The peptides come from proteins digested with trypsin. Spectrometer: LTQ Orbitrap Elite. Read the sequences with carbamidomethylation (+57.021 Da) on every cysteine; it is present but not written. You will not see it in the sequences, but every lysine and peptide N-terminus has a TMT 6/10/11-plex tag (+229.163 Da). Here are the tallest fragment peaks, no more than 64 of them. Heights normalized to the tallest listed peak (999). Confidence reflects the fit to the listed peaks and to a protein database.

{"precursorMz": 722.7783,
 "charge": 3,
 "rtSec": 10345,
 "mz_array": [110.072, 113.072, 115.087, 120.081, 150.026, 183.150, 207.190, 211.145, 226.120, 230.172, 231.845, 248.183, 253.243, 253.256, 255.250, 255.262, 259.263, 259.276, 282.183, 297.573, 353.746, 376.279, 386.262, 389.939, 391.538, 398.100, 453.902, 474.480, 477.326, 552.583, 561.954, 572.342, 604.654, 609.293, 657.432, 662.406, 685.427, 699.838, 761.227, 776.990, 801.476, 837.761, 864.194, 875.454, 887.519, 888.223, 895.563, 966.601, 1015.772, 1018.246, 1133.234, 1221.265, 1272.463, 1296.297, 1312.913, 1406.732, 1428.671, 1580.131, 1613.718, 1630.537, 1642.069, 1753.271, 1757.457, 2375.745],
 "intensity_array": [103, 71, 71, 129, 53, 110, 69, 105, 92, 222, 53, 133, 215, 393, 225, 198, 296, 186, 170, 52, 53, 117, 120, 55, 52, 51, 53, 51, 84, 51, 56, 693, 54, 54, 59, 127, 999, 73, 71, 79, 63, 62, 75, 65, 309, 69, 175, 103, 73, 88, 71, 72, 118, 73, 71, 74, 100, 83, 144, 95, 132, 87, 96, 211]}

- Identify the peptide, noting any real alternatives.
  GVWIPLAITVPQGQTK
ID confidence: firm, 99%
Next best: -

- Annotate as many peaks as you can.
  m/z 685.427: b4
m/z 572.342: b3
m/z 887.519: y6
m/z 230.172: tag ion
m/z 895.563: b6
m/z 282.183: int. PLA
m/z 662.406: y4
m/z 386.262: b2
m/z 376.279: y1
m/z 966.601: b7
m/z 477.326: y2
m/z 657.432: a4